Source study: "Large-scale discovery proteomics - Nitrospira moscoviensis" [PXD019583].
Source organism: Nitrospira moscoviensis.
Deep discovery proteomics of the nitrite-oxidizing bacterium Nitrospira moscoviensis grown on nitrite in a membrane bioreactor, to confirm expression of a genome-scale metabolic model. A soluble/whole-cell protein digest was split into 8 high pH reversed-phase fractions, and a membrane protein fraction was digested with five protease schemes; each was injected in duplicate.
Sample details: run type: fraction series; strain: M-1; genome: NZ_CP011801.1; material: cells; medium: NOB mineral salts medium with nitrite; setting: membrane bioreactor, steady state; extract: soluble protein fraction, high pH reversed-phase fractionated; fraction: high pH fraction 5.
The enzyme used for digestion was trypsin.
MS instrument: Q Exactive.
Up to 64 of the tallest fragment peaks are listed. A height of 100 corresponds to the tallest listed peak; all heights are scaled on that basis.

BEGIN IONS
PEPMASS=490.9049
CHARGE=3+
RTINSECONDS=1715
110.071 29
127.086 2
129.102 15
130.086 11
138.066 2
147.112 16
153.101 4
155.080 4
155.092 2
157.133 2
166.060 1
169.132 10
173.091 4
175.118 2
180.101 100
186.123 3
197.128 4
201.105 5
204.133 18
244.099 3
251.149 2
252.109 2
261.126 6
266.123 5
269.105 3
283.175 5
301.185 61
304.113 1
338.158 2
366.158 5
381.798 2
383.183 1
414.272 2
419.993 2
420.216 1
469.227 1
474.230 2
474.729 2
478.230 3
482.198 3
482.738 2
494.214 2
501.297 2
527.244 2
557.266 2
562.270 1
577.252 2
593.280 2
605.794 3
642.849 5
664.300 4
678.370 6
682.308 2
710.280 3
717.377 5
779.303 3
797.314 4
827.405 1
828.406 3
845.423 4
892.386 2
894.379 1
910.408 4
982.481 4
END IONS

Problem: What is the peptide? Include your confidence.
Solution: LM[+15.9949]PMHQTDSLPGK
Confidence in the match: almost certain, 99%

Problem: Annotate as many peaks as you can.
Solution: immonium H 110.07, int(PG-CO) 127.09, y(1)-H2O 129.10, y(1)-NH3 130.09, y(1) 147.11, int(PG) 155.08, y(2)-H2O 186.12, b(2)-CH4SO 197.13, y(2) 204.13, y(5)++ 251.15, b(2) 261.13, int(HQ) 266.12, int(MH) 269.11, y(3)-H2O 283.18, y(3) 301.19, int(TDS) 304.11, int(PMH) 366.16, y(4) 414.27, int(HQTD) 482.20, y(9)-H2O++ 482.74, int(PMHQ) 494.21, y(5) 501.30, y(10)++ 557.27, b(10)-NH3++ 577.25, y(11)++ 605.79, y(7) 717.38, y(8)-H2O 827.41, y(8)-NH3 828.41, y(8) 845.42, y(9) 982.48

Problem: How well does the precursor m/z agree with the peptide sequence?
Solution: Using the theoretical m/z of 490.9075, one obtains an error of -5.3 ppm.

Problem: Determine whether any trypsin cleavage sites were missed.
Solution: Missed sites: 0.

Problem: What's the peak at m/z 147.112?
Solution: m/z 147.112 represents y(1), namely the last residue (K), charge 1+.

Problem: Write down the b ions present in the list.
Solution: b2.